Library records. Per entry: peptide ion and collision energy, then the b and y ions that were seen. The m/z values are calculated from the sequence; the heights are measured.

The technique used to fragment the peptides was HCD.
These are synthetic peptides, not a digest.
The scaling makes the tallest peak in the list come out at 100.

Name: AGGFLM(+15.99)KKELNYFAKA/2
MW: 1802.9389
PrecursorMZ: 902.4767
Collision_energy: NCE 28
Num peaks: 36
129.07 2 b2
186.09 5 b3
218.15 64 y2
289.19 40 y3
333.16 24 b4
436.26 24 y4
446.24 19 b5
546.30 3 b10(2+)
593.28 14 b6
599.32 14 y5
603.32 2 b11(2+)
606.34 2 y10(2+)
679.86 8 y11(2+)
684.85 7 b12(2+)
713.36 12 y6
721.37 8 b7
736.40 12 y12(2+)
758.39 25 b13(2+)
793.91 48 b14(2+)
809.94 5 y13(2+)
826.45 34 y7
838.45 10 y14(2+)
849.47 18 b8
857.95 100 b15(2+)
866.96 24 y15(2+)
955.49 16 y8
978.51 11 b9
1083.58 21 y9
1091.59 10 b10
1205.63 9 b11
1211.68 16 y10
1358.71 9 y11
1368.70 11 b12
1471.80 4 y12
1515.77 10 b13
1586.80 12 b14

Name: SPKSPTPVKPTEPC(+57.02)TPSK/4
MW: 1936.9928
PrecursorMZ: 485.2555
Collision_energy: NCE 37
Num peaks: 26
147.11 29 y1
157.10 38 b3(2+)
166.10 5 y3(2+)
185.09 39 b2
234.14 37 y2
249.14 14 b5(2+)
299.66 8 b6(2+)
313.19 47 b3
331.20 100 y3
345.17 46 y6(2+)
400.22 79 b4
432.25 44 y4
447.57 5 y12(3+)
497.27 14 b5
508.74 12 y9(2+)
572.79 29 y10(2+)
592.28 26 y5
598.32 26 b6
625.34 11 b12(2+)
670.85 10 y12(2+)
689.33 94 y6
794.44 7 b8
818.37 6 y7
919.42 10 y8
1016.47 76 y9
1144.57 7 y10

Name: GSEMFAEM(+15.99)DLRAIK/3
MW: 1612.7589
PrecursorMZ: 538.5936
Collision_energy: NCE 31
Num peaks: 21
145.06 23 b2
147.11 32 y1
244.17 3 y4(2+)
260.20 5 y2
274.10 22 b3
300.71 8 y5(2+)
331.23 3 y3
405.14 2 b4
431.74 8 y7(2+)
487.34 3 y4
496.27 27 y8(2+)
531.78 69 y9(2+)
600.42 10 y5
605.32 100 y10(2+)
670.84 67 y11(2+)
715.45 8 y6
735.36 27 y12(2+)
862.48 7 y7
991.52 8 y8
1062.56 8 y9
1209.63 2 y10

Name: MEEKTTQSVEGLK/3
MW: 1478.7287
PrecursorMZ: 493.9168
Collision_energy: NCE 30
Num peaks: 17
147.11 49 y1
159.11 5 y3(2+)
260.20 8 y2
261.09 35 b2
317.22 41 y3
390.13 5 b3
446.26 40 y4
545.33 24 y5
545.81 46 y10(2+)
610.33 60 y11(2+)
619.28 5 b5
632.36 100 y6
674.85 85 y12(2+)
720.32 8 b6
760.42 27 y7
861.47 38 y8
962.52 71 y9

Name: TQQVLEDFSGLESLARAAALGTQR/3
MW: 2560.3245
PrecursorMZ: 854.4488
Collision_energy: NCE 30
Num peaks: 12
175.12 35 y1
230.11 37 b2
358.17 37 b3
457.24 19 b4
757.43 19 y15(2+)
800.94 16 y16(2+)
874.48 39 y17(2+)
931.99 44 y18(2+)
996.51 65 y19(2+)
1053.05 100 y20(2+)
1102.59 43 y21(2+)
1166.62 54 y22(2+)